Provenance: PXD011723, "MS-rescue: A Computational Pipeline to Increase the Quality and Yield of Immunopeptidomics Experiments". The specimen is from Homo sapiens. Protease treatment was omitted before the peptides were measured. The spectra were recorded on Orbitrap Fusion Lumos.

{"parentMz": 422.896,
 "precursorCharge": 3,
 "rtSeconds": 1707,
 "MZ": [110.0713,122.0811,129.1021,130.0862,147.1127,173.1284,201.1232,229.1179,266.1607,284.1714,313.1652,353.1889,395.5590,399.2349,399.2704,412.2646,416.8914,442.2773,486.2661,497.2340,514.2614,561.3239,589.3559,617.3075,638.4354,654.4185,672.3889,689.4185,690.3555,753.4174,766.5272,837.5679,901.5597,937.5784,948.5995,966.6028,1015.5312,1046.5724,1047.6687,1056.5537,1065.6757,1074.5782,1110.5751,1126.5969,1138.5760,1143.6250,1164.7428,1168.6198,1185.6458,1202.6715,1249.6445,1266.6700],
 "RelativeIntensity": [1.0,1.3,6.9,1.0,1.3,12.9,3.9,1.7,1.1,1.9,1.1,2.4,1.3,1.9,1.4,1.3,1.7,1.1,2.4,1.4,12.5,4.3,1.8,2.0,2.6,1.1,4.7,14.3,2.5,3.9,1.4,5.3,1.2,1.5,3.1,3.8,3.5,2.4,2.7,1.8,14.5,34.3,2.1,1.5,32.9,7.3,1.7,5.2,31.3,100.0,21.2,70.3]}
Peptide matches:
#1 RLEDM[+15.9949]FRRK - 90%
Explained intensity: 28% | Cleavages seen: 4 of 8 | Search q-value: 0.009 | Organism: Homo sapiens | Neutral mass: 1265.666 Da
Annotated peaks:
147.1127  y1 +K
753.4174  y5
1110.5751  y8 +LED
399.2349  b3 +RLE
514.2614  b4 +D
129.1021  y1-H2O
130.0862  y1-NH3
589.3559  y4-NH3
689.4185  y5-CH4SO
1046.5724  y8-CH4SO
497.2340  b4-NH3
486.2661  a4
416.8914  precursor-H2O(3+)
1266.6700  precursor